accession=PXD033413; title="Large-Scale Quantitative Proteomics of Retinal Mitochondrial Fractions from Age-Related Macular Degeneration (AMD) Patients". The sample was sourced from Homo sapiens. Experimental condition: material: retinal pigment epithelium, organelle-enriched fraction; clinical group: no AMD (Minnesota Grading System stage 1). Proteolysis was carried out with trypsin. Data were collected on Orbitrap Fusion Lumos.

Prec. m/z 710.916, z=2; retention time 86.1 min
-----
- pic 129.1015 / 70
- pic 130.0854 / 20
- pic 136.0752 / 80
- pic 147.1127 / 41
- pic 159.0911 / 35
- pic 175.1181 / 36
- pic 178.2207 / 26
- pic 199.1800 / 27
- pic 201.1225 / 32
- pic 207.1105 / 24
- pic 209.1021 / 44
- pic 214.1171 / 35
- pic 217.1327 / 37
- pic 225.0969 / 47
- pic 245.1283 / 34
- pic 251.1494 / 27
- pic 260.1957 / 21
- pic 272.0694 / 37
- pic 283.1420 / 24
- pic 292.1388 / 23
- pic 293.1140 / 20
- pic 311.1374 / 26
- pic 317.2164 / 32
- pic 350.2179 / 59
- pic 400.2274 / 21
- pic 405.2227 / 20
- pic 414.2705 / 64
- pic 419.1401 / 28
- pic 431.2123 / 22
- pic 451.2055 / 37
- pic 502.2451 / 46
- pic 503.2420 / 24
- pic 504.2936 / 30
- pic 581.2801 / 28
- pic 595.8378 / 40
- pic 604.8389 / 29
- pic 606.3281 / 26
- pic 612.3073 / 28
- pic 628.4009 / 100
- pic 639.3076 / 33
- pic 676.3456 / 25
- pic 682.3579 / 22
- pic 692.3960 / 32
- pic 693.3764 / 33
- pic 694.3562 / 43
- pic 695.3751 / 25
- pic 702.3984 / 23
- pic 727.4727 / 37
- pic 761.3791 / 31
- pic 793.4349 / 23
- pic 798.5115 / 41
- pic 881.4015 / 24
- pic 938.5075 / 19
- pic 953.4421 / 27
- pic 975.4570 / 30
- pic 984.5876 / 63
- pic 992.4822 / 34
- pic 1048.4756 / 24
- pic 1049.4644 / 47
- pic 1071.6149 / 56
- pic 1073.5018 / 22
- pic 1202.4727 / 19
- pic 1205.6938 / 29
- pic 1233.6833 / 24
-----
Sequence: VLHSWAVPTLGLK
Reliability: firm, 99%
Not ruled out: nothing close
Mods: none; Molecular formula: C68H109N17O16; Monoisotopic mass: 1419.8238 Da; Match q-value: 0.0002; Species: Homo sapiens; Cleavage: one end was not made by the enzyme; Order not fixed by the main ion series: V1-L2, P8-L10
Annotation:
ion	m/z
y1	147.11
y2	260.20
y3	317.22
y6	628.40
y7	727.47
y8	798.51
y9	984.59
y10	1071.61
y11²⁺	604.84
b3	350.22
b6	694.36
b7	793.43
y1-H2O	129.10
y1-NH3	130.09
y11-H2O²⁺	595.84
b6-H2O	676.35
parent-NH3²⁺	702.40
immonium W	159.09